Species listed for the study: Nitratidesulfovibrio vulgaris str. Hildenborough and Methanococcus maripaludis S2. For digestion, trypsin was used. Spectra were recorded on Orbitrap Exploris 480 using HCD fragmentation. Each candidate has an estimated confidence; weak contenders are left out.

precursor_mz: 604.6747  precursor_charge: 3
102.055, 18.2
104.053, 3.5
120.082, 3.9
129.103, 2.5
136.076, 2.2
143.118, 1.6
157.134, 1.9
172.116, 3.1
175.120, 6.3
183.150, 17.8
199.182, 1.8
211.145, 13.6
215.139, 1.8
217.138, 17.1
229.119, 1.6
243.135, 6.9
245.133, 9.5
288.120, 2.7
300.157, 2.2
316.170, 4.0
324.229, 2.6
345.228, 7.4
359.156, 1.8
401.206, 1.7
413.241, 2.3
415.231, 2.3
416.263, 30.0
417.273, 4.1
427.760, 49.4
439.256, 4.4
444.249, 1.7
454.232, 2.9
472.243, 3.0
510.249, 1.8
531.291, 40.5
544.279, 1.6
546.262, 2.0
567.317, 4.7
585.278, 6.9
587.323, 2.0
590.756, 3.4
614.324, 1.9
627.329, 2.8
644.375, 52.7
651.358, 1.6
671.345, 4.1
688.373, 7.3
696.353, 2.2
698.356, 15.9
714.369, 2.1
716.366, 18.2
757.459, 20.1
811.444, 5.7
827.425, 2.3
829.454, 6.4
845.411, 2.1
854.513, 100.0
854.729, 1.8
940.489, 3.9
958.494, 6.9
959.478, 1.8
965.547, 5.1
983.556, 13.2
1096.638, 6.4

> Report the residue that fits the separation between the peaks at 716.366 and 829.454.
The gap is 113.088, which matches leucine or isoleucine (L/I), residue mass 113.084.

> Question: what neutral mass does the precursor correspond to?
It is 1811.002 Da, since (m/z − 1.00728) × 3 gives that value.

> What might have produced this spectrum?
MLATEGLLEPLLDAGIR
Certainty: 99%

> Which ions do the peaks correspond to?
175.120 [y1], 345.228 [y3], 416.263 [y4], 531.291 [y5], 644.375 [y6], 757.459 [y7], 854.513 [y8], 427.760 [y8^2], 983.556 [y9], 1096.638 [y10], 245.133 [b2], 316.170 [b3], 546.262 [b5], 716.366 [b7], 829.454 [b8], 958.494 [b9], 965.547 [y9-H2O], 585.278 [b6-H2O], 698.356 [b7-H2O], 811.444 [b8-H2O], 940.489 [b9-H2O], 217.138 [a2], 688.373 [a7], 183.150 [internal-PL-CO], 211.145 [internal-PL], 215.139 [internal-LE-CO], 229.119 [internal-LD], 243.135 [internal-LE], 288.120 [internal-TEG], 300.157 [internal-EGL], 324.229 [internal-PLL], 359.156 [internal-ATEG], 401.206 [internal-TEGL], 413.241 [internal-EGLL], 439.256 [internal-PLLD], 567.317 [internal-PLLDAG], 102.055 [immonium E], 104.053 [immonium M]

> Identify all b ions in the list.
b2, b3, b5, b7, b8 and b9.